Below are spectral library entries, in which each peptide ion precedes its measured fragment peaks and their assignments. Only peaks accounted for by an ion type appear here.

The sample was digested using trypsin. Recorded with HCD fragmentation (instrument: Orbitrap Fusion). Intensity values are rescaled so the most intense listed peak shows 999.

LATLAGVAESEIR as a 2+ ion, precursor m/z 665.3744
157.134 147 a2+
173.092 81 int(AT)
175.119 123 y1+
185.128 324 b2+
187.144 215 int(TL-CO)
197.128 99 int(TL-H2O)
215.139 222 int(TL)
228.134 207 int(AGV)
242.149 64 int(LAG)
268.166 370 b3-H2O+
286.176 366 b3+
288.202 162 y2+
357.212 88 int(ATLA)
399.259 83 b4+
504.278 131 y4+
633.321 92 y5+
704.358 487 y6+
803.428 212 y7+
860.448 999 y8+
931.486 996 y9+
1044.570 194 y10+
1145.620 125 y11+
Match confidence: firm